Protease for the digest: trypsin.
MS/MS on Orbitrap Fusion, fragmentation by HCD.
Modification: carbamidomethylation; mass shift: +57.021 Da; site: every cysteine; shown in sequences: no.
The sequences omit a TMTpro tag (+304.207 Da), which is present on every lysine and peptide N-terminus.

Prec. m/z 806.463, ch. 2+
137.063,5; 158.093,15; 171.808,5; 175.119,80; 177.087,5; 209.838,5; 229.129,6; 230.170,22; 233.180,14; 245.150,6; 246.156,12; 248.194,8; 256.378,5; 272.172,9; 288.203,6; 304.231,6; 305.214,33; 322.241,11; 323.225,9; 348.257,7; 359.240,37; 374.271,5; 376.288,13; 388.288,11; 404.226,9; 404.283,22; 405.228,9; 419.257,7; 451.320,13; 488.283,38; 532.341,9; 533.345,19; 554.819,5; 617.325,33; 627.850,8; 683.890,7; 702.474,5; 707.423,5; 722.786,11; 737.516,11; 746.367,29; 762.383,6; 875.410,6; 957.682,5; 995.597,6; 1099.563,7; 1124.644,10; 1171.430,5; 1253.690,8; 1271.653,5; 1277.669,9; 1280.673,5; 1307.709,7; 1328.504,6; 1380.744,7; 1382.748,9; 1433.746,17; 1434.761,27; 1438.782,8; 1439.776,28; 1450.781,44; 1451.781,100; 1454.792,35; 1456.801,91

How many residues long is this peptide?
Residues: 8.

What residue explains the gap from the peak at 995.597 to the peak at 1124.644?
They sit 129.047 apart, and that matches glutamate (E) (residue mass 129.043).

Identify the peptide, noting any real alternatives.
KEEEELAR
Estimated probability: 99%

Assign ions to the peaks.
y_1 at 175.119; y_2 at 246.156; y_3 at 359.240; y_4 at 488.283; y_5 at 617.325; y_6 at 746.367; y_7 at 875.410; b_1 at 737.516; b_3 at 995.597; b_4 at 1124.644; b_5 at 1253.690; b_6²⁺ at 683.890; y_1-NH3 at 158.093; y_2-NH3 at 229.129; cleaved tag at 305.214

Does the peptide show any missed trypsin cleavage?
1 (after K1).